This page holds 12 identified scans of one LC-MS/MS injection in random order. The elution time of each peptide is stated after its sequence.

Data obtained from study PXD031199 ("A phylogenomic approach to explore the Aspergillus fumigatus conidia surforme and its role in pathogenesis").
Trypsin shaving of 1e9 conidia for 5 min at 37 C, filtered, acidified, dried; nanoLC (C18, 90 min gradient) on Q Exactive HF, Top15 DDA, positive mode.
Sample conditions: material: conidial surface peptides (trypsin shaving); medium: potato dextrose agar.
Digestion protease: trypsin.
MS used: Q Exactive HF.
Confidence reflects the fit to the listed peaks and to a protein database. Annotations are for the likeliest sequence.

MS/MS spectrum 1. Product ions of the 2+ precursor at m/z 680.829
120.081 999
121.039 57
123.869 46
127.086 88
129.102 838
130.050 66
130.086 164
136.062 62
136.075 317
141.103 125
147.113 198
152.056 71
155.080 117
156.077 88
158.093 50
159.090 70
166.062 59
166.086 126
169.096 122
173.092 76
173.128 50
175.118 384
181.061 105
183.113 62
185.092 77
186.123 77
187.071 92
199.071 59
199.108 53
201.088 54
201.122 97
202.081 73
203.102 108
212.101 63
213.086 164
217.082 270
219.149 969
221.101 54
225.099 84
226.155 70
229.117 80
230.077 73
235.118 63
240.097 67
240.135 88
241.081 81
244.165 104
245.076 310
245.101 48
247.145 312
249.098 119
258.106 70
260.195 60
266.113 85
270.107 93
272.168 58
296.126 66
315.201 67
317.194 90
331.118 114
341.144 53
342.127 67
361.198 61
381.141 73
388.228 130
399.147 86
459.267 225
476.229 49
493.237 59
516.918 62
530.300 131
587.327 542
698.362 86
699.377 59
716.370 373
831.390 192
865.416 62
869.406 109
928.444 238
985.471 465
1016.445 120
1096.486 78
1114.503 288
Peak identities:
m/z 175.118: y1 +R
m/z 317.194: y3 +AA
m/z 388.228: y4 +A
m/z 459.267: y5 +A
m/z 530.300: y6 +A
m/z 587.327: y7 +G
m/z 716.370: y8 +E
m/z 831.390: y9 +D
m/z 928.444: y10 +P
m/z 985.471: y11 +G
m/z 493.237: y11²⁺
m/z 1114.503: y12 +E
m/z 247.145: b2 +FV
m/z 158.093: y1-NH3
m/z 698.362: y8-H2O
m/z 1096.486: y12-H2O
m/z 219.149: a2
m/z 127.086: GP-CO internal
m/z 155.080: GP internal
m/z 185.092: PD-CO internal
m/z 187.071: EG internal
m/z 201.122: VE-CO internal
m/z 213.086: PD internal
m/z 217.082: DE-CO internal
m/z 229.117: VE internal
m/z 240.097: EGA-H2O internal
m/z 245.076: DE internal
m/z 258.106: EGA internal
m/z 270.107: GPD internal
m/z 342.127: PDE internal
m/z 399.147: EGPD internal
m/z 120.081: Imm-F
Interpretation: FVEGPDEGAAAAAR
Certainty: 0.99
tR = 32.2 min

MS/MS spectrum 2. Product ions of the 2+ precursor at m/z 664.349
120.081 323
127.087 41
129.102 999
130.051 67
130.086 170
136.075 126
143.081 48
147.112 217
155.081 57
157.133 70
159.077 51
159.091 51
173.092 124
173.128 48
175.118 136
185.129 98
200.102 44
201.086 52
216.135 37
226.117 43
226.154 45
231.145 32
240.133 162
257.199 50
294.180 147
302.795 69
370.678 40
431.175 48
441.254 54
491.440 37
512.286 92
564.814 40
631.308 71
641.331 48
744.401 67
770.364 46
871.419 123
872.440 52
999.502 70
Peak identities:
m/z 147.112: y1 +K
m/z 294.180: y2 +F
m/z 441.254: y3 +F
m/z 512.286: y4 +A
m/z 641.331: y5 +E
m/z 770.364: y6 +E
m/z 871.419: y7 +T
m/z 999.502: y8 +K
m/z 201.086: b2 +AE
m/z 129.102: y1-H2O
m/z 130.086: y1-NH3
m/z 173.092: a2
m/z 431.175: TEEA internal
m/z 120.081: Imm-F
Interpretation: AEKKTEEAFFK
Certainty: 0.99
tR = 35.2 min

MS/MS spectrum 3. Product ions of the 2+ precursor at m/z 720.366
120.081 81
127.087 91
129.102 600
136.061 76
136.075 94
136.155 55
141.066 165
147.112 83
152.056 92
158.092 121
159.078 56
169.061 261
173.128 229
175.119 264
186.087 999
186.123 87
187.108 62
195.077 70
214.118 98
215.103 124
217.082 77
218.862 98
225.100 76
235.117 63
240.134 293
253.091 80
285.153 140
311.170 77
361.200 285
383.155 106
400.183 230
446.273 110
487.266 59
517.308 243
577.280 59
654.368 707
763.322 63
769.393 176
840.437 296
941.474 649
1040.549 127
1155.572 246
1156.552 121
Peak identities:
m/z 175.119: y1 +R
m/z 446.273: y4 +TVA
m/z 517.308: y5 +A
m/z 654.368: y6 +H
m/z 769.393: y7 +D
m/z 840.437: y8 +A
m/z 941.474: y9 +T
m/z 1040.549: y10 +V
m/z 1155.572: y11 +D
m/z 186.087: b2 +AN
m/z 285.153: b3 +V
m/z 400.183: b4 +D
m/z 169.061: b2-NH3
m/z 383.155: b4-NH3
m/z 158.092: a2
m/z 186.123: NV-CO internal
m/z 187.108: VD-CO internal
m/z 214.118: NV internal
m/z 215.103: VD internal
m/z 225.100: DH-CO internal
m/z 253.091: DH internal
Interpretation: ANVDVTADHATVAR
Certainty: 0.99
tR = 29.2 min

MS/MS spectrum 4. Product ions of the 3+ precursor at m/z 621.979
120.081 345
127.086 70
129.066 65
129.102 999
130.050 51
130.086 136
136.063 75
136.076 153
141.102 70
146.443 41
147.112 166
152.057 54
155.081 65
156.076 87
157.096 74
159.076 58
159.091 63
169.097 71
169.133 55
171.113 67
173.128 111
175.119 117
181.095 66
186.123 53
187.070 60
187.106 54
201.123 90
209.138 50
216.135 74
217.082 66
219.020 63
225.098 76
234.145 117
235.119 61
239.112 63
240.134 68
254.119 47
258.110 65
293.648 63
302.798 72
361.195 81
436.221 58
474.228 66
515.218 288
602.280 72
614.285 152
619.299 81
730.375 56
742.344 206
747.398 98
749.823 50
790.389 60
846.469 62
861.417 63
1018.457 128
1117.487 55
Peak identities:
m/z 147.112: y1 +K
m/z 234.145: y2 +S
m/z 619.299: y5 +QQE
m/z 747.398: y6 +K
m/z 846.469: y7 +V
m/z 187.070: b2 +AD
m/z 515.218: b5 +RGD
m/z 258.110: b5²⁺
m/z 614.285: b6 +V
m/z 742.344: b7 +Q
m/z 1018.457: b9 +FE
m/z 129.102: y1-H2O
m/z 130.086: y1-NH3
m/z 216.135: y2-H2O
m/z 602.280: y5-NH3
m/z 730.375: y6-NH3
m/z 159.076: a2
m/z 120.081: Imm-F
Interpretation: ADRGDVQFEVKQQESK
Certainty: 0.99
tR = 33.5 min

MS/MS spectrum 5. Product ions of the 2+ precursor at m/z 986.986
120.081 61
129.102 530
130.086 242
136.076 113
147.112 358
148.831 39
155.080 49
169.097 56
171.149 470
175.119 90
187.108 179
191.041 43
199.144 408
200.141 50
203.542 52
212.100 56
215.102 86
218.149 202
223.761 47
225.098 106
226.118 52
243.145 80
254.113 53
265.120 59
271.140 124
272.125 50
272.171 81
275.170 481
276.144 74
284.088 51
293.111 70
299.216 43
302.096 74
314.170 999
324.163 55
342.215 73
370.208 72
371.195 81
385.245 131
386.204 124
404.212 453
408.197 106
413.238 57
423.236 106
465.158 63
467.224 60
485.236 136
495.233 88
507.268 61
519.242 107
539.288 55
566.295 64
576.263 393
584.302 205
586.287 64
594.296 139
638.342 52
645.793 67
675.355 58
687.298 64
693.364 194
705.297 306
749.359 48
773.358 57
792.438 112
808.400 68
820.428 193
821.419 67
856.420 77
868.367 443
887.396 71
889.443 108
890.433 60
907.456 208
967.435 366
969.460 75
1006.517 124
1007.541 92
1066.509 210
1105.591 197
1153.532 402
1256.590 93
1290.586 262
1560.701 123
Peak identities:
m/z 147.112: y1 +K
m/z 218.149: y2 +A
m/z 275.170: y3 +G
m/z 404.212: y4 +E
m/z 519.242: y5 +D
m/z 576.263: y6 +G
m/z 705.297: y7 +E
m/z 868.367: y8 +Y
m/z 967.435: y9 +V
m/z 1066.509: y10 +V
m/z 1153.532: y11 +S
m/z 1290.586: y12 +H
m/z 645.793: y12²⁺
m/z 1560.701: y16
m/z 199.144: b2 +VV
m/z 314.170: b3 +D
m/z 413.238: b4 +V
m/z 584.302: b7 +GGG
m/z 820.428: b9 +VH
m/z 907.456: b10 +S
m/z 1006.517: b11 +V
m/z 1105.591: b12 +V
m/z 129.102: y1-H2O
m/z 130.086: y1-NH3
m/z 386.204: y4-H2O
m/z 687.298: y7-H2O
m/z 566.295: b7-H2O
m/z 889.443: b10-H2O
m/z 171.149: a2
m/z 385.245: a4
m/z 792.438: a9
m/z 169.097: SV-H2O internal
m/z 187.108: SV internal
m/z 215.102: VD internal
m/z 225.098: HS internal
m/z 265.120: YE-CO internal
m/z 271.140: VGGG internal
m/z 272.125: DVG internal
m/z 284.088: EGD-H2O internal
m/z 293.111: YE internal
m/z 302.096: EGD internal
m/z 324.163: VHS internal
m/z 423.236: VHSV internal
m/z 465.158: YEGD internal
m/z 136.076: Imm-Y
Interpretation: VVDVGGGVHSVVYEGDEGAK
Certainty: 0.99
tR = 43.3 min

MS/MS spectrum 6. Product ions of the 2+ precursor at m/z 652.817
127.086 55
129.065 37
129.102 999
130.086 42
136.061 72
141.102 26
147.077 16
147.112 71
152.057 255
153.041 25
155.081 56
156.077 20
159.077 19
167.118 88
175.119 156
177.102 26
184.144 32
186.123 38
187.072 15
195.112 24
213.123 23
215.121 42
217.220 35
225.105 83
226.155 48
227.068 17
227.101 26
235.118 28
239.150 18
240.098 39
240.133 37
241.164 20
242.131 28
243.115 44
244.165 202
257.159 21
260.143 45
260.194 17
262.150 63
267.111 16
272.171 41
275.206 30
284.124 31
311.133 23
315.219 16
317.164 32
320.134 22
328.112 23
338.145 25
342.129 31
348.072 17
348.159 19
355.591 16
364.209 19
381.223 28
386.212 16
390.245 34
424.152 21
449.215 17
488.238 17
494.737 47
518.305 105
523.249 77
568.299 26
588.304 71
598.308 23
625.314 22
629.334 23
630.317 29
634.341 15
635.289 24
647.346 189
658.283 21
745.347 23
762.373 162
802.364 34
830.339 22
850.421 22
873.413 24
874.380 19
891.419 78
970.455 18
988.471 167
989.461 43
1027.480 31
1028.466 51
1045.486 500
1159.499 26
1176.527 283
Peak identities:
m/z 175.119: y1 +R
m/z 262.150: y2 +S
m/z 390.245: y3 +K
m/z 518.305: y4 +Q
m/z 647.346: y5 +E
m/z 762.373: y6 +D
m/z 891.419: y7 +E
m/z 988.471: y8 +P
m/z 494.737: y8²⁺
m/z 1045.486: y9 +G
m/z 523.249: y9²⁺
m/z 1176.527: y10 +M
m/z 260.143: b2 +KM
m/z 317.164: b3 +G
m/z 658.283: b6 +PED
m/z 629.334: y5-H2O
m/z 630.317: y5-NH3
m/z 745.347: y6-NH3
m/z 873.413: y7-H2O
m/z 874.380: y7-NH3
m/z 970.455: y8-H2O
m/z 1027.480: y9-H2O
m/z 1028.466: y9-NH3
m/z 1159.499: y10-NH3
m/z 242.131: b2-H2O
m/z 243.115: b2-NH3
m/z 127.086: GP-CO internal
m/z 155.081: GP internal
m/z 227.101: PE internal
m/z 257.159: QK internal
m/z 284.124: GPE internal
m/z 342.129: PED internal
Interpretation: KMGPEDEQKSR
Certainty: 0.99
tR = 21.6 min

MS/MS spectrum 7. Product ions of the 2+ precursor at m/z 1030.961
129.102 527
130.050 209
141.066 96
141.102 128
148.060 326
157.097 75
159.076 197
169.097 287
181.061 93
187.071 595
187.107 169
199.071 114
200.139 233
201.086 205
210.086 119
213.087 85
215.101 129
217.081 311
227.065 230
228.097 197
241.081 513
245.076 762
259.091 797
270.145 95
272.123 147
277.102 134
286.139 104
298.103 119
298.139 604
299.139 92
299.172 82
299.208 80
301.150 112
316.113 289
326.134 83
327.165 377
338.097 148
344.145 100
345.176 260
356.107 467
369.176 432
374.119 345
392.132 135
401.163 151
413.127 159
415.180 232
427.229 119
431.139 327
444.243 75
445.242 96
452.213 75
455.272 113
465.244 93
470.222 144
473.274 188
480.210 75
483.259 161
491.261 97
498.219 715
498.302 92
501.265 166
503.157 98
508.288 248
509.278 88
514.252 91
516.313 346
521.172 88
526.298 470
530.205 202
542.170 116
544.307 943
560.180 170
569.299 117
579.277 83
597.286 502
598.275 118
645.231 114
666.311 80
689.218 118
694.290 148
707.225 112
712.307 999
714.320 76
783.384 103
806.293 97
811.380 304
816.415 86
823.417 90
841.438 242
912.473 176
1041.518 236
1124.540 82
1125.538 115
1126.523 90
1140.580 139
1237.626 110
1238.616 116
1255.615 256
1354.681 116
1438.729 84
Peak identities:
m/z 148.060: y1 +E
m/z 277.102: y2 +E
m/z 392.132: y3 +D
m/z 521.172: y4 +E
m/z 200.139: b2 +AK
m/z 445.242: b5 +GST
m/z 544.307: b6 +V
m/z 841.438: b9 +PAE
m/z 912.473: b10 +A
m/z 1041.518: b11 +E
m/z 1140.580: b12 +V
m/z 1255.615: b13 +D
m/z 1354.681: b14 +V
m/z 130.050: y1-H2O
m/z 259.091: y2-H2O
m/z 374.119: y3-H2O
m/z 503.157: y4-H2O
m/z 689.218: y6-H2O
m/z 327.165: b4-NH3
m/z 427.229: b5-H2O
m/z 526.298: b6-H2O
m/z 516.313: a6
m/z 272.123: AEA internal
m/z 286.139: VGE internal
m/z 298.103: GEE-H2O internal
m/z 298.139: PAE internal
m/z 316.113: GEE internal
m/z 326.134: EVD-H2O internal
m/z 344.145: EVD internal
m/z 345.176: GSTV internal
m/z 369.176: PAEA internal
m/z 401.163: AEAE internal
m/z 415.180: AEVD internal
m/z 431.139: GEED internal
m/z 498.219: PAEAE internal
m/z 597.286: PAEAEV internal
Interpretation: AKGSTVPAEAEVDVGEEDEE
Certainty: 0.99
tR = 41.0 min

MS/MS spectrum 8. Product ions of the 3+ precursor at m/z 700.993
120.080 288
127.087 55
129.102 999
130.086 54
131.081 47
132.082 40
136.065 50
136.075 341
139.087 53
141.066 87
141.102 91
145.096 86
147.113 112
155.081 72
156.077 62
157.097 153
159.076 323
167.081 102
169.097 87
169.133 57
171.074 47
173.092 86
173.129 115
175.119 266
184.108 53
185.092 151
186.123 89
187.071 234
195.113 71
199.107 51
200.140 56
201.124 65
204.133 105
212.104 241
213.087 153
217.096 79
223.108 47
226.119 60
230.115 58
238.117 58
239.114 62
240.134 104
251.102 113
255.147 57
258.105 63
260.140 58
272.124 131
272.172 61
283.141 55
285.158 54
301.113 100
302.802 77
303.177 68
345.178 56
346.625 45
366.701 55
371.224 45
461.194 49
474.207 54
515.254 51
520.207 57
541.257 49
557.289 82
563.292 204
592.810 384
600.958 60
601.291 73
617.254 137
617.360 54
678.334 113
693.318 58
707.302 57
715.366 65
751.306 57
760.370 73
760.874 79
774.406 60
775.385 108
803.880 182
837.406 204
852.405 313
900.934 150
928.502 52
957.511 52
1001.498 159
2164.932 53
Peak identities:
m/z 175.119: y1 +R
m/z 303.177: y3 +AG
m/z 563.292: y5 +PY
m/z 557.289: y10²⁺
m/z 592.810: y11²⁺ +A
m/z 760.370: y14²⁺ +YGD
m/z 803.880: y15²⁺ +S
m/z 852.405: y16²⁺ +P
m/z 900.934: y17²⁺ +P
m/z 600.958: y17³⁺
m/z 187.071: b2 +DA
m/z 301.113: b3 +N
m/z 159.076: a2
m/z 283.141: ANP internal
m/z 617.254: PPSYGD internal
m/z 136.075: Imm-Y
m/z 601.291: y17³⁺ M+1
m/z 760.874: y14²⁺ M+1
Interpretation: DANPPSYGDAPPAREPYAGR
Certainty: 0.99
tR = 37.1 min

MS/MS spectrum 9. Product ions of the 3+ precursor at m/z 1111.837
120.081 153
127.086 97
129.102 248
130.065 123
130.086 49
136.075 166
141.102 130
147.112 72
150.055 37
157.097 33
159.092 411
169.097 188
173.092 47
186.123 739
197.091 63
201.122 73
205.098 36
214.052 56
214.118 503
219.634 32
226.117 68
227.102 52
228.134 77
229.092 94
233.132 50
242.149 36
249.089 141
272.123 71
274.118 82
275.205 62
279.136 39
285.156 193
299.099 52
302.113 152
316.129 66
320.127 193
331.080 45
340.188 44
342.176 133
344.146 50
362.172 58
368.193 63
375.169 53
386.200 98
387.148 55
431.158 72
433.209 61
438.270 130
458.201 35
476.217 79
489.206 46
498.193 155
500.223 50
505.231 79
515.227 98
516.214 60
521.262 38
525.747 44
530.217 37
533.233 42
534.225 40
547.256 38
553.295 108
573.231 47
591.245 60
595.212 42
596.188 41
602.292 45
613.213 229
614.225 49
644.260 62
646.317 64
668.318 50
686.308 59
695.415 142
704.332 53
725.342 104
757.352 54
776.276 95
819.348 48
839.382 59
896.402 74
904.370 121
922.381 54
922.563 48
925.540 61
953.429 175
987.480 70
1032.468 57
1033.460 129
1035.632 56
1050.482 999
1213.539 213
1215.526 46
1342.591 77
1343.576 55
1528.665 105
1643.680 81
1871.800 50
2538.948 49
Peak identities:
m/z 147.112: y1 +K
m/z 275.205: y2 +K
m/z 438.270: y3 +Y
m/z 219.634: y3²⁺
m/z 553.295: y4 +D
m/z 668.318: y5 +D
m/z 725.342: y6 +G
m/z 839.382: y7 +N
m/z 896.402: y8 +G
m/z 953.429: y9 +G
m/z 1050.482: y10 +P
m/z 525.747: y10²⁺
m/z 1213.539: y11 +Y
m/z 1342.591: y12 +E
m/z 1528.665: y13 +W
m/z 1643.680: y14 +D
m/z 1871.800: y16 +DI
m/z 214.118: b2 +NV
m/z 285.156: b3 +A
m/z 386.200: b4 +T
m/z 533.233: b5 +M(+15.99)
m/z 646.317: b6 +I
m/z 987.480: b9 +NNL
m/z 129.102: y1-H2O
m/z 130.086: y1-NH3
m/z 1032.468: y10-H2O
m/z 1033.460: y10-NH3
m/z 197.091: b2-NH3
m/z 368.193: b4-H2O
m/z 515.227: b5-H2O
m/z 516.214: b5-NH3
m/z 186.123: a2
m/z 157.097: GV internal
m/z 173.092: AT internal
m/z 205.098: GF internal
m/z 228.134: IN internal
m/z 229.092: NN internal
m/z 249.089: TM(+15.99) internal
m/z 272.123: DGV internal
m/z 274.118: DW-CO internal
m/z 302.113: DW internal
m/z 316.129: WE internal
m/z 320.127: ATM(+15.99) internal
m/z 342.176: INN internal
m/z 344.146: DID internal
m/z 362.172: TM(+15.99)I internal
m/z 375.169: M(+15.99)IN internal
m/z 387.148: DGVD internal
m/z 433.209: ATM(+15.99)I internal
m/z 476.217: TM(+15.99)IN internal
m/z 498.193: PGGNGD internal
m/z 530.217: DIDW internal
m/z 120.081: Imm-F
m/z 136.075: Imm-Y
m/z 159.092: Imm-W
Interpretation: NVATM(+15.99)INNLGFDGVDIDWEYPGGNGDDYKK
Certainty: 0.99
tR = 59.9 min

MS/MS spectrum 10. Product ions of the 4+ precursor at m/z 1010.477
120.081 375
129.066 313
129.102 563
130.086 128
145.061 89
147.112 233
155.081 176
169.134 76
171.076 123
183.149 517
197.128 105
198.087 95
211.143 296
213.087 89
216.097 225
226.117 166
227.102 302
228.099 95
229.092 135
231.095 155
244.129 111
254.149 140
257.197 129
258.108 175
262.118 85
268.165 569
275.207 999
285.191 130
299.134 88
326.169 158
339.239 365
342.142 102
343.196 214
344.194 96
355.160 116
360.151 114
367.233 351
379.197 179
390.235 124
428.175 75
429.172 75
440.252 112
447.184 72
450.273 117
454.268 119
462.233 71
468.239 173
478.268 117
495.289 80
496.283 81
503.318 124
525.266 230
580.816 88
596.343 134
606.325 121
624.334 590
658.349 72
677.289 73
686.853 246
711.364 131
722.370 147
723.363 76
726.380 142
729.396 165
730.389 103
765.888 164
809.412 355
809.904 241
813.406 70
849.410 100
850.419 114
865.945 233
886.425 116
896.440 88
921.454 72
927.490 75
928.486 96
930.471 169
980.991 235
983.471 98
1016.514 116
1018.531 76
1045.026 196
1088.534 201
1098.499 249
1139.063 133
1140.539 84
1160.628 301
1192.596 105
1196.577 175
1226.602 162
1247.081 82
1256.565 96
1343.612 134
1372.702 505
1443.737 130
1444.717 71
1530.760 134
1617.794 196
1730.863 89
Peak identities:
m/z 147.112: y1 +K
m/z 275.207: y2 +K
m/z 390.235: y3 +D
m/z 503.318: y4 +L
m/z 1160.628: y10
m/z 580.816: y10²⁺
m/z 1372.702: y12 +PD
m/z 686.853: y12²⁺
m/z 1443.737: y13 +A
m/z 722.370: y13²⁺
m/z 1530.760: y14 +S
m/z 765.888: y14²⁺
m/z 1617.794: y15 +S
m/z 809.412: y15²⁺
m/z 1730.863: y16 +L
m/z 865.945: y16²⁺
m/z 930.471: y17²⁺ +E
m/z 980.991: y18²⁺ +T
m/z 1016.514: y19²⁺ +A
m/z 1045.026: y20²⁺ +G
m/z 1088.534: y21²⁺ +S
m/z 1139.063: y22²⁺ +T
m/z 1196.577: y23²⁺ +D
m/z 1247.081: y24²⁺ +T
m/z 129.066: b2 +GA
m/z 258.108: b3 +E
m/z 355.160: b4 +P
m/z 468.239: b5 +L
m/z 525.266: b6 +G
m/z 624.334: b7 +V
m/z 711.364: b8 +S
m/z 983.471: b11 +GSQ
m/z 129.102: y1-H2O
m/z 130.086: y1-NH3
m/z 257.197: y2-H2O
m/z 921.454: y17-H2O²⁺
m/z 606.325: b7-H2O
m/z 440.252: a5
m/z 145.061: SG internal
m/z 183.149: PL-CO internal
m/z 198.087: SQ-H2O internal
m/z 211.143: PL internal
m/z 213.087: PD internal
m/z 216.097: SQ internal
m/z 227.102: EP internal
m/z 229.092: NN internal
m/z 231.095: TE internal
m/z 244.129: DK internal
m/z 262.118: FN internal
m/z 268.165: PLG internal
m/z 360.151: SGSQ internal
m/z 367.233: PLGV internal
m/z 454.268: PLGVS internal
m/z 120.081: Imm-F
Interpretation: GAEPLGVSGSQSTFNNTDTSGATELSSAPDAATREELDKK
Certainty: 0.99
tR = 46.9 min

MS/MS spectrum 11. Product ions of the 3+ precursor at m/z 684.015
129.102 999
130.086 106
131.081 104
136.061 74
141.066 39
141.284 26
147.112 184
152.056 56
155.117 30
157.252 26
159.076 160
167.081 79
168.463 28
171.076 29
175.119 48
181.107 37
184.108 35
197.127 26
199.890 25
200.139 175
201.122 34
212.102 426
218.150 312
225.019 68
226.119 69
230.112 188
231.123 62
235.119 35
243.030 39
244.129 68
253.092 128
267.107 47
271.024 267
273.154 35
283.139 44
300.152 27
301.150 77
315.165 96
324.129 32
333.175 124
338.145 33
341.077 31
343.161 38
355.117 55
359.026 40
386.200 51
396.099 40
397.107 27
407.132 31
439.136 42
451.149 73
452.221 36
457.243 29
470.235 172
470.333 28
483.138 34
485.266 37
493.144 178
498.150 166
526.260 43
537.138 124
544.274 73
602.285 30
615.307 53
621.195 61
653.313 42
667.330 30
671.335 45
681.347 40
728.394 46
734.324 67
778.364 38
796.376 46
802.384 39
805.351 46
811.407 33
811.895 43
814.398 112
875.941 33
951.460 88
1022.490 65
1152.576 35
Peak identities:
m/z 147.112: y1 +K
m/z 218.150: y2 +A
m/z 333.175: y3 +D
m/z 470.235: y4 +H
m/z 814.398: y7 +ESK
m/z 951.460: y8 +H
m/z 1022.490: y9 +A
m/z 811.407: y15²⁺
m/z 159.076: b2 +AS
m/z 230.112: b3 +A
m/z 301.150: b4 +A
m/z 544.274: b6 +KD
m/z 615.307: b7 +A
m/z 728.394: b8 +L
m/z 129.102: y1-H2O
m/z 130.086: y1-NH3
m/z 200.139: y2-H2O
m/z 201.122: y2-NH3
m/z 315.165: y3-H2O
m/z 452.221: y4-H2O
m/z 653.313: y12-NH3²⁺
m/z 802.384: y15-H2O²⁺
m/z 141.066: b2-H2O
m/z 212.102: b3-H2O
m/z 283.139: b4-H2O
m/z 526.260: b6-H2O
m/z 131.081: a2
m/z 273.154: a4
m/z 300.152: DAL internal
m/z 324.129: HDA internal
m/z 338.145: AHE internal
m/z 386.200: AAKD internal
Interpretation: ASAAKDALGDKAHESKHDAK
Certainty: 0.99
tR = 25.0 min

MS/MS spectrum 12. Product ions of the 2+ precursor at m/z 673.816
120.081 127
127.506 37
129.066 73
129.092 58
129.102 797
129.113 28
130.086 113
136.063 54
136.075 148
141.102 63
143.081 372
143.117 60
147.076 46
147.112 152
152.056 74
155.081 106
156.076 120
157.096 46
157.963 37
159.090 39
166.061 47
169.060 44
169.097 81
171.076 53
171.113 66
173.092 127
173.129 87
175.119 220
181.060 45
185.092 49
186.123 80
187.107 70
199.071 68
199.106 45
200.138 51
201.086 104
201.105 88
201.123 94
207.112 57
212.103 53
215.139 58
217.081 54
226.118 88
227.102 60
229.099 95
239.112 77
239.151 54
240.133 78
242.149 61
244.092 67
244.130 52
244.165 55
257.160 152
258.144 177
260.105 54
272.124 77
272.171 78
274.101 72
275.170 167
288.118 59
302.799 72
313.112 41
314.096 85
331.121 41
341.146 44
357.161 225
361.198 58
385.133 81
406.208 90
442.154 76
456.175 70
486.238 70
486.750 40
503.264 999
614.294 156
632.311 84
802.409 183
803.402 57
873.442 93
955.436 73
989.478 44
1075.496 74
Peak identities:
m/z 147.112: y1 +K
m/z 275.170: y2 +Q
m/z 406.208: y3 +M
m/z 503.264: y4 +P
m/z 632.311: y5 +E
m/z 802.409: y7 +GL
m/z 873.442: y8 +A
m/z 1075.496: y10 +SD
m/z 143.081: b2 +AA
m/z 272.124: b3 +E
m/z 129.102: y1-H2O
m/z 130.086: y1-NH3
m/z 257.160: y2-H2O
m/z 258.144: y2-NH3
m/z 486.238: y4-NH3
m/z 614.294: y5-H2O
m/z 341.146: b4-H2O
m/z 456.175: b5-H2O
m/z 244.130: a3
m/z 242.149: AGL internal
m/z 244.092: DAG internal
m/z 274.101: SDA internal
m/z 288.118: AES internal
m/z 357.161: PMQ internal
Interpretation: AAESDAGLEPMQK
Certainty: 0.99
tR = 30.5 min